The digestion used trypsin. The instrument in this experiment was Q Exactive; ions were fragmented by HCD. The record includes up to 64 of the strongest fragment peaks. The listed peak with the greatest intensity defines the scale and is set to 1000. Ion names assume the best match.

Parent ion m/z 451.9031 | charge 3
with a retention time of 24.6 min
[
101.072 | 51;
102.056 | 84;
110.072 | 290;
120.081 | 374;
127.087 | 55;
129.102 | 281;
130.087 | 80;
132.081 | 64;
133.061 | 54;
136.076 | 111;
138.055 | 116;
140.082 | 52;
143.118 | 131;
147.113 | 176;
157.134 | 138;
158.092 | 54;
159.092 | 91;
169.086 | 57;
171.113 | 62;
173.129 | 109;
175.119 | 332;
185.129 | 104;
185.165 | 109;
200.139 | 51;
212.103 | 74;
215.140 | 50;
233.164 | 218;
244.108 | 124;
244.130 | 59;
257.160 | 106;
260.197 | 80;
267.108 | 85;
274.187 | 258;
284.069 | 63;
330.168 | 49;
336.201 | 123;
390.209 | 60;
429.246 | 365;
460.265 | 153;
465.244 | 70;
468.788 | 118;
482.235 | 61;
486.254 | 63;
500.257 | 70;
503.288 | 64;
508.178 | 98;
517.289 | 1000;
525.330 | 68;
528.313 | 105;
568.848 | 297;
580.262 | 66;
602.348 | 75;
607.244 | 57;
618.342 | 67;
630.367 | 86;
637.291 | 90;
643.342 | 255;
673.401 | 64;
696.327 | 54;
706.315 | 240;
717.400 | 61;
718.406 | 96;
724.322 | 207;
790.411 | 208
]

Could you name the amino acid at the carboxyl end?
Arginine (R).

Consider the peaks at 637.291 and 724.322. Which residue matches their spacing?
That is a gap of 87.031, so it matches serine (S) (residue mass 87.032).

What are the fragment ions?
{"175.12": "y1 +R", "274.19": "y2 +V", "460.27": "y3 +W", "517.29": "y4 +G", "630.37": "y5 +I", "717.40": "y6 +S", "336.20": "b3 +VVH", "465.24": "b4 +E", "580.26": "b5 +D", "637.29": "b6 +G", "724.32": "b7 +S", "158.09": "y1-NH3", "257.16": "y2-NH3", "500.26": "y4-NH3", "706.32": "b7-H2O", "696.33": "a7", "102.06": "imm E", "110.07": "imm H", "159.09": "imm W"}

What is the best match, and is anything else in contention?
VVHEDGSIGWVR, high, 99%
Probable second peptide in the scan: IFDVPNAK/2 at m/z 452.25, with y1 147.11, y4 429.25, y5 528.31, y6 643.34, y7 790.41